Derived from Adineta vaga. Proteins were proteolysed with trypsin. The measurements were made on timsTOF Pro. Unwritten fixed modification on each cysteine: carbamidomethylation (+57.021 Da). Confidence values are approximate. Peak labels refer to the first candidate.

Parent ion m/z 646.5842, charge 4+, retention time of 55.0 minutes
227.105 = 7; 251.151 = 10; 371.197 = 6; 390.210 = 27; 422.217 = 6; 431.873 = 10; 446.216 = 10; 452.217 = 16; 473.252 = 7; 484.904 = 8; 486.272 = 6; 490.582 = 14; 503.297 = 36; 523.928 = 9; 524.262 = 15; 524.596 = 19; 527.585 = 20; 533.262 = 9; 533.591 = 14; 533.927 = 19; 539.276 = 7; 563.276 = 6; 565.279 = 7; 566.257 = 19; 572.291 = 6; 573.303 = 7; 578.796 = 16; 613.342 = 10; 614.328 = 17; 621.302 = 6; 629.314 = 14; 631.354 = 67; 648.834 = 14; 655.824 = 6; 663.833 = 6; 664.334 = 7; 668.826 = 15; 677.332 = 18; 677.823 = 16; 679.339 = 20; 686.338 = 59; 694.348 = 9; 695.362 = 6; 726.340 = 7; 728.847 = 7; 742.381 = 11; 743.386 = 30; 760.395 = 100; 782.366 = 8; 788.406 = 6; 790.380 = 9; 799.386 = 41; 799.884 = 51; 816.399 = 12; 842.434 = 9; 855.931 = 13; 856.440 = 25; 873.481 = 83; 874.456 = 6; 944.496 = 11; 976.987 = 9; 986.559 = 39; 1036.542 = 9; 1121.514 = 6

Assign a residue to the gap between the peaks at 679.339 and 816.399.
Spacing 137.060 -> histidine (H), residue mass 137.059.

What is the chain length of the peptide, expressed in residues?
22 residues long.

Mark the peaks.
390.210 → y3 +SQR
503.297 → y4 +L
631.354 → y5 +Q
760.395 → y6 +E
873.481 → y7 +L
986.559 → y8 +I
251.151 → b2 +HL
566.257 → b5 +ADE
679.339 → b6 +L
816.399 → b7 +H
944.496 → b8 +K
578.796 → b10++ +PD
629.314 → b11++ +T
686.338 → b12++ +N
799.386 → b14++ +PE
533.262 → b14+++
855.931 → b15++ +I
976.987 → b17++ +LE
694.348 → b18+++ +Q
486.272 → y4-NH3
613.342 → y5-H2O
614.328 → y5-NH3
742.381 → y6-H2O
677.332 → b12-H2O++
677.823 → b12-NH3++
790.380 → b14-H2O++
788.406 → a7
227.105 → int PE
533.591 → b14+++ M+1
533.927 → b14+++ M+2
799.884 → b14++ M+1
856.440 → b15++ M+1

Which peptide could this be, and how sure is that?
HLADELHKPDTNPEILEQLSQR, probability 0.99

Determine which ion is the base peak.
The ion y6 accounts for m/z 760.395: the last 6 residues (EQLSQR), charge 1+.

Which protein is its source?
EF-hand domain-containing protein (EDS130_LOCUS31417, A0A815GE43, Adineta ricciae), residues 88 to 109 (shared; other genes: 1).

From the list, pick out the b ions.
b2, b5, b6, b7, b8, b10, b11, b12, b14, b15, b17 and b18.